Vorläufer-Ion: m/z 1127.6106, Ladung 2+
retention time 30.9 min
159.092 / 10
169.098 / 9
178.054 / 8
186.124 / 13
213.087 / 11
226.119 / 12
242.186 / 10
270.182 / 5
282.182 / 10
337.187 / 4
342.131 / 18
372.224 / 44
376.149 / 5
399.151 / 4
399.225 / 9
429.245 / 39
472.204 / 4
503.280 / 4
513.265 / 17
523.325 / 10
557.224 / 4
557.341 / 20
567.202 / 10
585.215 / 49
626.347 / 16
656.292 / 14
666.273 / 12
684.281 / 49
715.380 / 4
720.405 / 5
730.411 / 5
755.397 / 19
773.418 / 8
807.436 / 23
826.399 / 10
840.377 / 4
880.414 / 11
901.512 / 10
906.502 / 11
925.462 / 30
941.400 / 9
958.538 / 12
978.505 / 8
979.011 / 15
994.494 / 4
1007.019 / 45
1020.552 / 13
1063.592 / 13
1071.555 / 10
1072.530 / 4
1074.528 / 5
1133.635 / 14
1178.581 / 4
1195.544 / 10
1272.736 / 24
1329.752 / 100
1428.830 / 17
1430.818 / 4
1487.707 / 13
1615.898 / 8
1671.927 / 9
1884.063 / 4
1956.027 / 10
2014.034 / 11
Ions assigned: y11 at 1329.752 | int(PDEGGE) at 585.215 | y18++ at 1007.019 | y3 at 372.224 | b9 at 925.462 | y6 at 807.436 | y4 at 557.341 | int(PDE) at 342.131 | y12 at 1428.830 | y9 at 1133.635 | y8 at 1020.552 | y7 at 906.502 | int(PVLNV) at 523.325 | b2 at 242.186 | b8 at 826.399 | y5 at 720.405 | int(PDEG) at 399.151
Sequence: LKPDEGGEVPVLNVSYK[Carbamidomethyl]PQK
Confidence in the match: tentative, 50%
Alternatives: LKPDEGGEVPVLNVSYKPQK[Carbamidomethyl] (speculative, 20%)
Neutral mass: 2253.207 Da

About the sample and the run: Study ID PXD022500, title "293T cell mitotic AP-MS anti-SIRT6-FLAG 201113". The specimen is from Homo sapiens. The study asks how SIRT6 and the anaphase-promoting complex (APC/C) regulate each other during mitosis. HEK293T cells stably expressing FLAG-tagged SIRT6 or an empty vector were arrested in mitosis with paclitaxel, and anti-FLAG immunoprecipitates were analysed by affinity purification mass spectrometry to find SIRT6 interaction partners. Conditions of this sample: strain: HEK293T; material: cells; treatment: paclitaxel (mitotic arrest); time: mitosis; medium: DMEM with 10% fetal bovine serum; extract: anti-FLAG immunoprecipitation, in-gel digest. Proteolysis was carried out with trypsin. Run on Q Exactive HF, fragmented with HCD.